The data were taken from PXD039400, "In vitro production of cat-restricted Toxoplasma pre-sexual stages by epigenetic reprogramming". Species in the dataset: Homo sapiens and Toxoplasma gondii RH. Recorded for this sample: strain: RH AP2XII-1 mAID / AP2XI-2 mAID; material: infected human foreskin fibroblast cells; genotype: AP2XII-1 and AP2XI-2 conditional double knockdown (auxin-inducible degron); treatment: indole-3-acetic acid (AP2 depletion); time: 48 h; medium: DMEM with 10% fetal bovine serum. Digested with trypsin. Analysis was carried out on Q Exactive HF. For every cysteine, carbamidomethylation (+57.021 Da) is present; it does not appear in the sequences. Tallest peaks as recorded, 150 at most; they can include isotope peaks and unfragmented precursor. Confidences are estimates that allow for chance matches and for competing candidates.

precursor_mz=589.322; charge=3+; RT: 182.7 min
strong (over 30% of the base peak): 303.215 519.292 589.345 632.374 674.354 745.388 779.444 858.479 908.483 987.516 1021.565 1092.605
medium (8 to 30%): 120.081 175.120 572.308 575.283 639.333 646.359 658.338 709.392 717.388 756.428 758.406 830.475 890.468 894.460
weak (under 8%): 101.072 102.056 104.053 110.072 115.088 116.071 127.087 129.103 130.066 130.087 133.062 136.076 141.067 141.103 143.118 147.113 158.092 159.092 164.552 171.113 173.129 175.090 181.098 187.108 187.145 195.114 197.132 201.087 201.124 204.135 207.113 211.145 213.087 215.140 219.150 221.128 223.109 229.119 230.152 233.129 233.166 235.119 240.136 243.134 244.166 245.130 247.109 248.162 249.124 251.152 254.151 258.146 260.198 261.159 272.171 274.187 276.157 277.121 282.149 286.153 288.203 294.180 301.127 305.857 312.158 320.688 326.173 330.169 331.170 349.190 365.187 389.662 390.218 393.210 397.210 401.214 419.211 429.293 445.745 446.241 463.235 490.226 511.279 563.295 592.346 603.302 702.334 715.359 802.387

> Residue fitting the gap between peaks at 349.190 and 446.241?
Gap 97.051: proline (P), residue mass 97.053.

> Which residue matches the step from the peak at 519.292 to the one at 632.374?
The gap is 113.082, which matches leucine or isoleucine (L/I), residue mass 113.084.

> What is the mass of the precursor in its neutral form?
1764.944 Da. Working: subtract the proton mass 1.00728 from the m/z, then multiply by 3.

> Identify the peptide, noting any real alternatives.
KGYPEVALEFLTDKR - 0.99

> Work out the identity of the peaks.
[(102.056, "immonium E"), (120.081, "immonium F"), (136.076, "immonium Y"), (143.118, "internal VA-CO"), (158.092, "y1-NH3+"), (171.113, "internal VA"), (175.120, "y1+"), (187.145, "internal LT-CO"), (201.124, "internal EV-CO"), (215.140, "internal LT"), (229.119, "internal EV"), (233.166, "internal FL-CO"), (243.134, "internal LE"), (249.124, "internal EF-CO"), (261.159, "internal FL"), (277.121, "internal EF"), (303.215, "y2+"), (312.158, "internal LTD-H2O"), (326.173, "internal PEV"), (330.169, "internal LTD"), (349.190, "b3+"), (397.210, "internal PEVA"), (401.214, "y3-NH3+"), (445.745, "y7-H2O++"), (446.241, "b4+"), (519.292, "y4+"), (575.283, "b5+"), (632.374, "y5+"), (639.333, "internal PEVALE"), (646.359, "a6+"), (674.354, "b6+"), (709.392, "y12++"), (745.388, "b7+"), (779.444, "y6+"), (830.475, "a8+"), (858.479, "b8+"), (890.468, "y7-H2O+"), (908.483, "y7+"), (987.516, "b9+"), (1021.565, "y8+"), (1092.605, "y9+")]

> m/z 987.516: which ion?
The signal at m/z 987.516 corresponds to b9+, namely the first 9 residues (KGYPEVALE), charge 1+.

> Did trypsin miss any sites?
2 found, after K1 and K14.